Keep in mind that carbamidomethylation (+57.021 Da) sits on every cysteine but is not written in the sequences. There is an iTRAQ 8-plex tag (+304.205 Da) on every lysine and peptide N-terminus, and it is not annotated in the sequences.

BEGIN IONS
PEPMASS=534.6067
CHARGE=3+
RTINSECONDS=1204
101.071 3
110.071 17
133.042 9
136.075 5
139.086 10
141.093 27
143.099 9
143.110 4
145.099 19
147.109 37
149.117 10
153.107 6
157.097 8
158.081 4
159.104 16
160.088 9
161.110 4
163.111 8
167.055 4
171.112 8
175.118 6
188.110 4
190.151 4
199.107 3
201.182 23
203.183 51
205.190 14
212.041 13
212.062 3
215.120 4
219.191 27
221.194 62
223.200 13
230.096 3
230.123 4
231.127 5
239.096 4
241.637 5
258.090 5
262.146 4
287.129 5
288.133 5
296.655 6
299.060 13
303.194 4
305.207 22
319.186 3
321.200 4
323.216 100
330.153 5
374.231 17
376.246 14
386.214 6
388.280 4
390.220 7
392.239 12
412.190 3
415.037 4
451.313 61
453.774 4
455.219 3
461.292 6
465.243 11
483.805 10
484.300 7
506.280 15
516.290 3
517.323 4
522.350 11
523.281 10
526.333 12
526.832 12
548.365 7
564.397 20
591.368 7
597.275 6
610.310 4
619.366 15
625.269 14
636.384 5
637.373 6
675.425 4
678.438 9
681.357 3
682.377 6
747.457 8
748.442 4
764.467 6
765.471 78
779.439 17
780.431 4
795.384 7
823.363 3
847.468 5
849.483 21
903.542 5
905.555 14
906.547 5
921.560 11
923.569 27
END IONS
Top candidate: CCPTPCAK
P(correct): 0.90
Modified residues: only the fixed ones
Precursor error: -0.2 ppm
Explained intensity: 12%
Cleavages seen: 6 of 7
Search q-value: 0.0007
Protein's organism: Penaeus vannamei
Precursor neutral mass: 1600.798 Da
Order taken from the database: P3-T4
Peaks accounted for: 133.042 (immonium C(cam)), 390.220 (y4++), 451.313 (y1), 465.243 (b1), 522.350 (y2), 597.275 (a2), 625.269 (b2), 682.377 (y3), 779.439 (y4), 823.363 (b4)

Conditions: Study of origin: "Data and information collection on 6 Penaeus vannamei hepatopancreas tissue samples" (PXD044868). Species of origin: Penaeus vannamei. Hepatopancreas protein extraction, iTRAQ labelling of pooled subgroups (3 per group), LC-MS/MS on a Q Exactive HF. Recorded for this sample: material: hepatopancreas; treatment: white spot syndrome virus infection; time: 12 h post infection. Proteolysis: trypsin. MS used: Q Exactive HF.